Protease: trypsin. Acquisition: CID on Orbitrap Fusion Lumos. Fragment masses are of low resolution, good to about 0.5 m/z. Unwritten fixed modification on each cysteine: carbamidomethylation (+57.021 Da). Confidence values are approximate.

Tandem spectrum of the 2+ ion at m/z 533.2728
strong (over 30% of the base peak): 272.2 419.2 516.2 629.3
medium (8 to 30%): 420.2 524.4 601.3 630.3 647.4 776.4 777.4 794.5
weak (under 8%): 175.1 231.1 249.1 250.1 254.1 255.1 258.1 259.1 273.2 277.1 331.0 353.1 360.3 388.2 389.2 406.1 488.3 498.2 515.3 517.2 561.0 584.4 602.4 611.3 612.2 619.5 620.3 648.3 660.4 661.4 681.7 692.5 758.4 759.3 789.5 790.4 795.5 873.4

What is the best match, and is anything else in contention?
EFEQIFPR
Confidence: 99%

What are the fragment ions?
175.1 (y1) | 255.1 (y2-NH3) | 259.1 (b2-H2O) | 272.2 (y2) | 388.2 (b3-H2O) | 419.2 (y3) | 420.2 (y3 isotope) | 515.3 (y4-NH3) | 516.2 (b4-H2O) | 524.4 (precursor-H2O²⁺) | 629.3 (b5-H2O) | 647.4 (b5) | 648.3 (b5 isotope) | 660.4 (y5) | 661.4 (y5 isotope) | 776.4 (b6-H2O) | 789.5 (y6) | 790.4 (y6 isotope) | 794.5 (b6) | 795.5 (b6 isotope)

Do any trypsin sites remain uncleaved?
Zero missed sites.

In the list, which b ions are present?
b5 and b6.

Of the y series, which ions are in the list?
y1, y2, y3, y5 and y6.

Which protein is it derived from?
Glycerol kinase (glpK, A0A9X5LUC9), residues 35 to 42; the same sequence is also encoded elsewhere (other genes: 1).